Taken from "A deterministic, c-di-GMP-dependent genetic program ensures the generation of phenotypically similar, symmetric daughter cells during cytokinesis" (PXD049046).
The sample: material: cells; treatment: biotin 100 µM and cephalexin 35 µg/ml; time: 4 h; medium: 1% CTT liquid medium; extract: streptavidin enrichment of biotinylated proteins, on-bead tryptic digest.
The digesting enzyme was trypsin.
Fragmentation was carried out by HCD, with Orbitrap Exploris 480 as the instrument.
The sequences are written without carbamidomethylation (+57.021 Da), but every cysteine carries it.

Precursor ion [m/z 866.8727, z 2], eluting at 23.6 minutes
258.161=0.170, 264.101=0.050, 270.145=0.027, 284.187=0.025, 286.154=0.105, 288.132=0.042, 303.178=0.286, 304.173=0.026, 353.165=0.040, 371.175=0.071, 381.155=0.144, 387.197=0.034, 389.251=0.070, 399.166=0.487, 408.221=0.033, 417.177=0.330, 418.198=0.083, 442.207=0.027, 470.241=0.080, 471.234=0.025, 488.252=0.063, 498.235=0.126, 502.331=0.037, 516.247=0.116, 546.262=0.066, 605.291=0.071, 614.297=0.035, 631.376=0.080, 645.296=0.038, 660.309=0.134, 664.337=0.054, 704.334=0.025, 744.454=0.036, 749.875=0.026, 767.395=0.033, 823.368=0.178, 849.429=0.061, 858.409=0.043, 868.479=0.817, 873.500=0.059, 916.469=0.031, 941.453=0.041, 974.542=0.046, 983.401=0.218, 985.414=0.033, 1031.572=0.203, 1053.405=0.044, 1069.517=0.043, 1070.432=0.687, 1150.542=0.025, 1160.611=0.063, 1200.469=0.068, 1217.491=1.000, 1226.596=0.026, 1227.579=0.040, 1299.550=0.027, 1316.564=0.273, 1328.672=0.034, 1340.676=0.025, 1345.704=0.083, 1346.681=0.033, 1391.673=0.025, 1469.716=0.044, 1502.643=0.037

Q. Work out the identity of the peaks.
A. 303.178 is y2+, 418.198 is y3+, 546.262 is y4+, 660.309 is y5+, 823.368 is y6+, 983.401 is y7+, 1070.432 is y8+, 1217.491 is y9+, 1316.564 is y10+, 1502.643 is y11+, 417.177 is b3+, 516.247 is b4+, 286.154 is y2-NH3+, 1053.405 is y8-NH3+, 1200.469 is y9-NH3+, 1299.550 is y10-NH3+, 399.166 is b3-H2O+, 498.235 is b4-H2O+, 645.296 is b5-H2O+, 488.252 is a4+, 288.132 is int TW

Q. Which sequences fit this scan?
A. ETWVFSCYNQDQR
Certainty: confident
Lower-ranked matches: n/a
Probably co-isolated: LSSTQGEGTEIEITLR (2+), giving 389.251 is y3+, 502.331 is y4+, 631.376 is y5+, 873.500 is y7+, 1031.572 is y9+, 1160.611 is y10+